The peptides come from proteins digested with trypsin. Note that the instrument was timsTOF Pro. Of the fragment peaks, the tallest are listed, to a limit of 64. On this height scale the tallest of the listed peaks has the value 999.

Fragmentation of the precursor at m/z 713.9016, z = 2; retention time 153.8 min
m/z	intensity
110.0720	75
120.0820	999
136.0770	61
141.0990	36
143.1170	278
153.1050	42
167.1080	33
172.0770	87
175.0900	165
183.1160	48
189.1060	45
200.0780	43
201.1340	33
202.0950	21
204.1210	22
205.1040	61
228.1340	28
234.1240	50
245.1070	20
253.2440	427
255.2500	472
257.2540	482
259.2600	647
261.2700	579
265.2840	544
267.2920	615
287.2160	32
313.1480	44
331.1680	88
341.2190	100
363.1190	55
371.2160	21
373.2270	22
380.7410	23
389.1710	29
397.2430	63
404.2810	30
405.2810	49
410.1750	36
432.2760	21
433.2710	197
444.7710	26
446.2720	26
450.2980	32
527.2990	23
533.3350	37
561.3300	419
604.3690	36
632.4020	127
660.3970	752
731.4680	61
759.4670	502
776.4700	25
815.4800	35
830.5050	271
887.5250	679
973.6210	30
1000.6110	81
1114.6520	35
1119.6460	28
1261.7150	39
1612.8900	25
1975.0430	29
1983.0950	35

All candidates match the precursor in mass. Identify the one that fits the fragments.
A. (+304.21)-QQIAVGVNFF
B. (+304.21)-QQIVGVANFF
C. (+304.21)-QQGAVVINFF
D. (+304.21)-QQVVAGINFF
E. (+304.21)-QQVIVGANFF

The answer is D, (+304.21)-QQVVAGINFF. Matching the b and y ions to the spectrum gives 5 for A, 6 for B, 6 for C, 9 for D and 6 for E.

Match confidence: 99%
Ions assigned: 120.0820 = immonium F; 660.3970 = b3; 887.5250 = b6; 759.4670 = b4; 561.3300 = b2; 830.5050 = b5; 433.2710 = b1; 632.4020 = a3; 341.2190 = internal-VAGI; 1000.6110 = b7; 731.4680 = a4; 405.2810 = a1; 1261.7150 = b9; 533.3350 = a2; 410.1750 = y3-NH3; 1114.6520 = b8; 228.1340 = internal-QV